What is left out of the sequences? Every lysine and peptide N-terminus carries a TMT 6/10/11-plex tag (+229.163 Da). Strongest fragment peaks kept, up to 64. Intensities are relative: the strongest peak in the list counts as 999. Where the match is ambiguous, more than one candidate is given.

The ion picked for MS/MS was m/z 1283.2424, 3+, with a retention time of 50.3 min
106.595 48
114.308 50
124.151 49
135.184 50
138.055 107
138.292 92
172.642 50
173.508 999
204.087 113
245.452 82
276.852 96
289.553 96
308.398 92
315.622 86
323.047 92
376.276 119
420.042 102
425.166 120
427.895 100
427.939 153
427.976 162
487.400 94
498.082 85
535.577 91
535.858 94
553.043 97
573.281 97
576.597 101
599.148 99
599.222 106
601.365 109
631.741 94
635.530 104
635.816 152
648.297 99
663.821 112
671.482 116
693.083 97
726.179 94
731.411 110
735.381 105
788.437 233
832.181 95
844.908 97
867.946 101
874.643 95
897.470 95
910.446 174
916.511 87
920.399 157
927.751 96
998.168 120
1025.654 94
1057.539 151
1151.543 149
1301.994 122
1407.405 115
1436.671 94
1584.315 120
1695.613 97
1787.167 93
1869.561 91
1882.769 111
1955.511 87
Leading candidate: GGGGDM[Oxidation]AEPSEAGDAPPDDGPPGELGPDGPDGPEEK 0.60
Fragment annotation: 376.28 y1 | 573.28 b5 | 663.82 y11 2+ | 731.41 y4 | 788.44 y5 | 910.45 y16 2+ | 920.40 b8 | 1057.54 y8

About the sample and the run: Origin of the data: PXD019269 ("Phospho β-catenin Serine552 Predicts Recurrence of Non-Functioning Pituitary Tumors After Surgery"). Species: Homo sapiens. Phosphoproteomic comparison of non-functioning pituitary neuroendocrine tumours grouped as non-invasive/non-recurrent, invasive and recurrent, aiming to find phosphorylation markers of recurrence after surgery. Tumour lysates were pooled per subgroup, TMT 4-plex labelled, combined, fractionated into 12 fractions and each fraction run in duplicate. Conditions of this sample: material: pituitary tumour tissue; clinical group: non-functioning pituitary tumour; extract: TiO2 phosphopeptide enrichment; tmt channels: non-invasive/non-recurrent (126), invasive (127, 129), recurrent (130); fraction: bRPLC fraction 12. The peptides result from digestion with trypsin. Run on LTQ Orbitrap, fragmented with HCD.